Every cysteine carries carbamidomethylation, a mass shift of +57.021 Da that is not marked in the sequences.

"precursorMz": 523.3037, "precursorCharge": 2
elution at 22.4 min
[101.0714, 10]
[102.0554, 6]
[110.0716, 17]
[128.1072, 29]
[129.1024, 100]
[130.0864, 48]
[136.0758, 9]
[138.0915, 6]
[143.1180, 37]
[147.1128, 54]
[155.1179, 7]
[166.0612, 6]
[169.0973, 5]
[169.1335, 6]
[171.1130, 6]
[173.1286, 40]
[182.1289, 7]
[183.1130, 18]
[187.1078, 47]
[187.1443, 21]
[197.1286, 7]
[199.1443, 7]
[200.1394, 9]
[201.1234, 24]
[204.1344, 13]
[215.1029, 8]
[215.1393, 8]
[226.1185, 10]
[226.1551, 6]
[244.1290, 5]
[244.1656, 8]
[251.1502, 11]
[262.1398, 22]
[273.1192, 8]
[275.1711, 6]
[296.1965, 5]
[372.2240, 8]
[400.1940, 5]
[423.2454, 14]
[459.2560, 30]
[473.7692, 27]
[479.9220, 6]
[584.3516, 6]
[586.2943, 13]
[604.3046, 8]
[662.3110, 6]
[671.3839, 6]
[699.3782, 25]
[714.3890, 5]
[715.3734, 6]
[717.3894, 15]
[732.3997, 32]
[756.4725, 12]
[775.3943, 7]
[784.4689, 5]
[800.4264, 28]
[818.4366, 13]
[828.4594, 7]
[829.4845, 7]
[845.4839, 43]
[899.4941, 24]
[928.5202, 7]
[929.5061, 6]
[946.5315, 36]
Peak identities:
* 147.11 = y1
* 262.14 = y2
* 732.40 = y6
* 845.48 = y7
* 423.25 = y7^2
* 946.53 = y8
* 473.77 = y8^2
* 201.12 = b2
* 584.35 = b5
* 671.38 = b6
* 784.47 = b7
* 899.49 = b8
* 129.10 = y1-H2O
* 130.09 = y1-NH3
* 244.13 = y2-H2O
* 714.39 = y6-H2O
* 715.37 = y6-NH3
* 828.46 = y7-NH3
* 928.52 = y8-H2O
* 929.51 = y8-NH3
* 183.11 = b2-H2O
* 296.20 = b3-H2O
* 173.13 = a2
* 756.47 = a7
* 187.14 = internal TI-CO
* 197.13 = internal TI-H2O
* 215.14 = internal TI
Peptide: VTINRSLDK
Assignment confidence: firm
Modified residues: none
Elemental formula: C44H80N14O15
Error: +0.1 ppm
Backbone bonds with an ion: 7 of 8

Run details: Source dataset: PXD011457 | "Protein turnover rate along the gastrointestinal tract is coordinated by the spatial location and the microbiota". The sample comes from Mus musculus. Conditions of this sample: fraction: SAX fraction pH 11. Digested with trypsin. Fragmentation was carried out by HCD.